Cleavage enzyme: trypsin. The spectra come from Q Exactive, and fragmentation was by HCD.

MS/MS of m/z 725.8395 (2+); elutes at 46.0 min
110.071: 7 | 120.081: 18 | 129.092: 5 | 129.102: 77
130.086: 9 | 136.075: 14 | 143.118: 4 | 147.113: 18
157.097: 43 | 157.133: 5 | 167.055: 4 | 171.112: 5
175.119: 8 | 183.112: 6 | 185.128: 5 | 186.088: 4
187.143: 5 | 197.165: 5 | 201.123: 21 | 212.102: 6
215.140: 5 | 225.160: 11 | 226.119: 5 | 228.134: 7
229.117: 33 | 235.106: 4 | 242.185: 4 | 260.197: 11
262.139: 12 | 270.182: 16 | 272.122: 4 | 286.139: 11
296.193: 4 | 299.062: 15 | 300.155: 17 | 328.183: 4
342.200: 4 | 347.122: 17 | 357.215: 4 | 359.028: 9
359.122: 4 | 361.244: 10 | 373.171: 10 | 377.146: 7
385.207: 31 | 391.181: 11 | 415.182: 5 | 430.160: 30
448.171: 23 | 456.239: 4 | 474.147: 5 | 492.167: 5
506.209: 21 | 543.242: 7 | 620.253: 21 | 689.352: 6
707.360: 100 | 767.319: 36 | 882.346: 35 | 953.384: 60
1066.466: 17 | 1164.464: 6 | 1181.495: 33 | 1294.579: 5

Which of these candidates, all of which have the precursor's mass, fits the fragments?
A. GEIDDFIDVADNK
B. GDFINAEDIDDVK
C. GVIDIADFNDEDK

C, which is GVIDIADFNDEDK. The counts of b and y ions that match are 3 for A, 1 for B and 14 for C.

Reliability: secure
Peak identities: a2 at 129.102, y8 at 953.384, b2 at 157.097, y6 at 767.319, y7 at 882.346, y10 at 1181.495, internal ID at 229.117, b4 at 385.207, y4 at 506.209, y5 at 620.253, internal ID-CO at 201.123, imm. F at 120.081, y1 at 147.113, internal DIA at 300.155, y9 at 1066.466, b3 at 270.182, y2 at 262.139, y3 at 391.181, y3-H2O at 373.171, y1-NH3 at 130.086, internal DFN at 377.146, y10-NH3 at 1164.464, internal NDED at 474.147, internal DIAD at 415.182, y11 at 1294.579, internal IA at 185.128, internal IA-CO at 157.133, internal IDI at 342.200, a3 at 242.185, internal NDE at 359.122, internal VID at 328.183, a4 at 357.215